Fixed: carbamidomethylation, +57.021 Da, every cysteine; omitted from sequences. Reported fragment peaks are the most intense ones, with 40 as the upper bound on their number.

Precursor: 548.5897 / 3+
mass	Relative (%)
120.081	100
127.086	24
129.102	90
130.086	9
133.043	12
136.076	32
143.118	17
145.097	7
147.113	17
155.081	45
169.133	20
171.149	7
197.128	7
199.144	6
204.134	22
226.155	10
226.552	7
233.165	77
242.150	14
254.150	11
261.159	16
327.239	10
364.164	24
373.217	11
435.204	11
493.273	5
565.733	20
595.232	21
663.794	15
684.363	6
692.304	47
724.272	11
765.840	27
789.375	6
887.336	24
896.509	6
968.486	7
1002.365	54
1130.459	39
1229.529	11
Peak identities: y1 +K 147.113, y2 +G 204.134, y3 +C 364.164, y4 +A 435.204, y5 +C 595.232, y6 +E 724.272, y7 +Y 887.336, y8 +D 1002.365, y9 +K 1130.459, y9^2 565.733, y10 +V 1229.529, y11^2 +P 663.794, y12^2 +G 692.304, y13^2 +F 765.840, b2 +IF 261.159, y1-H2O 129.102, y1-NH3 130.086, a2 233.165, int. GP-CO 127.086, int. GP 155.081, int. PV-CO 169.133, int. PV 197.128, int. GPV 254.150, F immonium 120.081, C(cam) immonium 133.043, Y immonium 136.076
Peptide: IFGPVKDYECACGK
Probability: 99%
PTMs: only the fixed ones
Chemical formula: C72H110N18O22S2
Calculated monoisotopic mass: 1642.7483 Da
Precursor error: -0.7 ppm
Precursor neutral mass: 1642.747 Da

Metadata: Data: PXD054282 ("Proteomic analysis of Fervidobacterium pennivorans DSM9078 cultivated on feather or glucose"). Biological source: Fervidobacterium pennivorans DSM 9078. The sample: strain: DSM 9078; genome: CP003260. Proteins were cut into peptides with trypsin. Analysis was carried out on Orbitrap Exploris 480.